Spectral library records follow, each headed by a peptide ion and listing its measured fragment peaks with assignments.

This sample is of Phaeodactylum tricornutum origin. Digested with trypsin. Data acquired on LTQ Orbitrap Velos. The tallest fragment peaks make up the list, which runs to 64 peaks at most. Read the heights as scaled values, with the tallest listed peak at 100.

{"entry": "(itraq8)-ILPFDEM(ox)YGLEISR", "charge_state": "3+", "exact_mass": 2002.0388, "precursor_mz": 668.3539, "moz": [451.3140,531.3780,136.0760,418.2930,674.3840,219.1940,201.1840,940.3250,305.2080,837.4500,175.1190,221.1930,538.3460,110.0710,504.2800,1039.3920,1019.5520,223.2010,161.1110,257.0930,145.1010,203.1820,520.2020,143.1010,360.1550,102.0550,890.5320,450.3110,747.4330,651.4350,147.1100,159.1010,866.4900,158.0820,159.0950,162.0950,194.1230,1166.6040,259.0930,245.1250,565.7540,617.3690,141.0960,647.0170,530.3690,739.3380,926.9910,686.4070,631.7240,1630.1140,489.1980,632.3650,306.2230,157.0980,124.1920,801.9190,923.4450,130.0660,106.4750,228.1360,511.4880,447.8110,1181.1650,425.7220], "rel": [100,68,61,60,56,52,33,33,32,31,30,28,24,21,20,19,17,15,15,15,14,14,13,13,13,13,12,12,12,12,11,11,11,11,11,11,10,10,10,10,9,9,9,9,9,8,8,8,8,8,8,8,8,8,7,7,7,7,7,7,7,7,6,6], "ion": ["","b2+","Imm-Y","b1+","y6+","","","","","y7+","y1+","","","","y4+","","b6+","","","","","","","","internal PFD","Imm-E","b5+","","","","","","","","","","","b7+","","y2-NH3+","","y5+","","parent-CH4SO+++","","","","","","","internal PFDE","","","","","","","","","","","","",""]}
Reliability: very high

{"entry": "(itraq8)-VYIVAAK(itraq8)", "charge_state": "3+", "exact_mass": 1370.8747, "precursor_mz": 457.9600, "moz": [567.3400,680.4240,593.3890,522.3510,404.2770,451.3150,136.0760,692.4560,779.4920,219.1940,539.3460,325.1620,652.4300,305.2090,221.1940,340.7160,223.2010,143.1180,201.1840,171.1130,566.3390,261.6790,205.1900,143.0820,203.1830,284.1730,290.2100,149.1170,679.4260,147.1090,145.1090,141.0940,376.2810,850.5310,521.3500,390.2500,592.3890,143.1010,139.0870,450.3120,185.1640,226.1610,403.2730,304.1690,153.1080,307.1450,161.1100,249.1590,157.0980,209.0790,309.2040,129.1030,267.1210,418.2900,375.2030,159.1040,213.1600,300.1540,139.0730,144.0810,253.1410], "rel": [100,71,47,45,44,43,21,16,14,10,9,9,8,8,7,6,6,6,6,5,5,5,4,4,4,4,4,3,3,3,3,3,3,3,3,2,2,2,2,2,2,2,2,2,2,2,2,2,2,2,1,1,1,1,1,1,1,1,1,1,1], "ion": ["b2+","b3+","y3+","y2+","b1+","y1+","Imm-Y","y4+","b4+","","a2+","","a3+","tag ion","","","","internal VA-CO","","internal VA","","y2++","","internal AA","","","","","","","","","a1+","b5+","","","","","","","internal IV-CO","y1++","y5++","","","","","","","","","","","","","","internal IV","","","",""]}
Reliability: high

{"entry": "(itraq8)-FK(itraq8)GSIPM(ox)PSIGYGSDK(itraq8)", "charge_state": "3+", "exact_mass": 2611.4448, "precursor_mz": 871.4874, "moz": [930.4790,571.3600,1141.7120,1227.6490,693.4040,850.1520,245.0950,451.3150,514.8170,710.3930,557.3620,219.1940,661.4050,614.3270,1028.6270,736.3750,1471.7400,201.1830,1122.6200,1113.7310,773.4770,223.2000,1407.7450,305.2080,873.4520,785.4460,221.1940,1154.6210,807.4200,1043.5660,562.3540,736.8650,1408.7310,653.3720,1385.8120,776.9460,205.1900,849.8220,753.4490,149.1160,1130.5950,452.2770,570.8600,203.1830,832.9800,776.4410,505.8160,619.8880,744.4330,514.3200,141.1010,1010.6110,1123.6050,704.3710,827.9880,1321.8030,147.1090,145.1070,418.2940,923.5530,838.5040,884.5650,692.9000,471.3030], "rel": [100,89,78,72,66,57,49,45,45,41,38,38,35,31,28,25,24,24,23,22,21,20,20,19,19,19,18,18,17,17,17,16,15,15,15,15,13,13,13,13,12,12,12,11,11,11,10,10,10,10,10,9,9,9,9,9,9,9,9,9,9,9,8,8], "ion": ["y6+","b5++","b5+","y9+","b7++","parent-CH4SO+++","internal PM(ox)","y1+","b4++","y4+","","","","y9++","b4+","y11++","y11+","","","","","","y11-CH4SO+","","y5+","b9++","","","","y7+","b5-H2O++","","","y3+","b7+","b9-NH3++","","","","","y8+","b1+","","","b10-H2O++","b9-H2O++","b4-H2O++","b6++","","","","b4-H2O+","","y11-CH4SO++","","b7-CH4SO+","","","","","","b2+","","b3++"]}
Reliability: very high

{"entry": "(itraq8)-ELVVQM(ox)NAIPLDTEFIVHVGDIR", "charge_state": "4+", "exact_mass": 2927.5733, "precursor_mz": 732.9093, "moz": [805.9300,603.3270,646.4040,288.2030,745.4720,510.7870,873.5320,696.3770,862.9750,547.3360,451.3160,795.4480,1323.6560,862.4730,290.1500,1055.6010,537.6210,1205.6500,262.0850,700.8630,713.4100,567.8080,460.2520,326.1710,183.1490,899.4800,559.3210,566.3390,434.2530,571.3270,703.3290,556.2600,1611.8409,908.5300,1028.5389,333.1220,1610.8621,211.1440,816.4170,1401.7159,784.4500,757.9080,757.4060,1184.6390,136.0750,228.1350,219.1940,437.2680,390.1430,863.4880,1400.7050,1285.6960,1027.5341,1020.5610,1286.6760,305.2110,797.4310,552.3540,575.3170,175.1190,444.1570,373.2400,1318.7000,461.1800], "rel": [100,71,45,41,37,26,25,20,18,18,16,16,14,14,13,12,12,11,11,11,11,11,11,10,10,10,9,9,9,9,9,9,9,8,8,8,7,7,7,6,6,6,6,6,6,6,6,6,5,5,5,5,5,5,5,5,5,5,5,4,4,4,4,4], "ion": ["y14++","","b3+","y2+","b4+","","b5+","y6+","y15++ isotope","b2+","","y7+","","y15++","","y9+","y14+++","b8+","internal M(ox)N","y12++","","","y4+","internal PLD","internal IP-CO","","y5+","","b1+","","internal PLDTEF","internal PLDTE","","y8+","y18++","internal M(ox)NA","y14+","internal IP","","y12+ isotope","","y13++ isotope","y13++","y10+","","internal VQ","","","internal QM(ox)N","","y12+","y11+","","b6+","","tag ion","","","y15+++","y1+","","","","internal QM(ox)NA"]}
Reliability: high